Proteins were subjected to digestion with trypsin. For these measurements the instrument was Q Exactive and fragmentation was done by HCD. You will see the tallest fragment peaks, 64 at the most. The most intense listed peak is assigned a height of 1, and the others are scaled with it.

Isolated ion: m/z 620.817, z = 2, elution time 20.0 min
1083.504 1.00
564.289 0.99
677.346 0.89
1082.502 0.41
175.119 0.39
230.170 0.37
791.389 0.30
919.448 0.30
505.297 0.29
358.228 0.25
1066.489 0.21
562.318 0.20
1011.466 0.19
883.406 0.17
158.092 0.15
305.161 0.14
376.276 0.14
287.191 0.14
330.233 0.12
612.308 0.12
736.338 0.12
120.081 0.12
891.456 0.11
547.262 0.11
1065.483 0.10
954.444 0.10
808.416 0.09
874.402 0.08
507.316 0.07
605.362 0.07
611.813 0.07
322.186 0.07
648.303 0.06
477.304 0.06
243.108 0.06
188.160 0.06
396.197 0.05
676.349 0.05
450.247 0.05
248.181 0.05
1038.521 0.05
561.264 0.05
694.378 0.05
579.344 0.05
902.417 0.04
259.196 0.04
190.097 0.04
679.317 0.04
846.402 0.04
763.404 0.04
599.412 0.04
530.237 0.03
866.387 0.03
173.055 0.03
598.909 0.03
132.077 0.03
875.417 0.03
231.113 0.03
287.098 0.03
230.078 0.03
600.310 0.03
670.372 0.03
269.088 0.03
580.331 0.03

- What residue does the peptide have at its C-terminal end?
  Arginine (R)

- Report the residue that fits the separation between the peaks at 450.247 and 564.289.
  The observed gap, 114.042, agrees with the residue mass of asparagine (N), 114.043.

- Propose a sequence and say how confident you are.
  #1 [TMT6plex]-GAFGDNQFR	very high

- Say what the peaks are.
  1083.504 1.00 [unknown]
564.289 0.99 [y4]
677.346 0.89 [b5]
1082.502 0.41 [unknown]
175.119 0.39 [y1]
230.170 0.37 [cleaved tag]
791.389 0.30 [b6]
919.448 0.30 [b7]
505.297 0.29 [b3]
358.228 0.25 [b2]
1066.489 0.21 [unknown]
562.318 0.20 [b4]
1011.466 0.19 [unknown]
883.406 0.17 [y7]
158.092 0.15 [y1-NH3]
305.161 0.14 [y2-NH3]
376.276 0.14 [unknown]
287.191 0.14 [b1]
330.233 0.12 [a2]
612.308 0.12 [precursor-NH3 2+]
736.338 0.12 [y6]
120.081 0.12 [immonium F]
891.456 0.11 [a7]
547.262 0.11 [y4-NH3]
1065.483 0.10 [unknown]
954.444 0.10 [y8]
808.416 0.09 [unknown]
874.402 0.08 [unknown]
507.316 0.07 [unknown]
605.362 0.07 [unknown]
611.813 0.07 [precursor-H2O 2+]
322.186 0.07 [y2]
648.303 0.06 [unknown]
477.304 0.06 [a3]
243.108 0.06 [int. NQ]
188.160 0.06 [unknown]
396.197 0.05 [unknown]
676.349 0.05 [unknown]
450.247 0.05 [y3]
248.181 0.05 [unknown]
1038.521 0.05 [unknown]
561.264 0.05 [unknown]
694.378 0.05 [unknown]
579.344 0.05 [unknown]
902.417 0.04 [b7-NH3]
259.196 0.04 [a1]
190.097 0.04 [unknown]
679.317 0.04 [y5]
846.402 0.04 [unknown]
763.404 0.04 [unknown]
599.412 0.04 [unknown]
530.237 0.03 [unknown]
866.387 0.03 [y7-NH3]
173.055 0.03 [int. GD]
598.909 0.03 [unknown]
132.077 0.03 [unknown]
875.417 0.03 [unknown]
231.113 0.03 [unknown]
287.098 0.03 [int. GDN]
230.078 0.03 [int. DN]
600.310 0.03 [unknown]
670.372 0.03 [unknown]
269.088 0.03 [unknown]
580.331 0.03 [unknown]

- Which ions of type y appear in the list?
  y1, y2, y3, y4, y5, y6, y7 and y8.

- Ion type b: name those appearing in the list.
  b1, b2, b3, b4, b5, b6 and b7.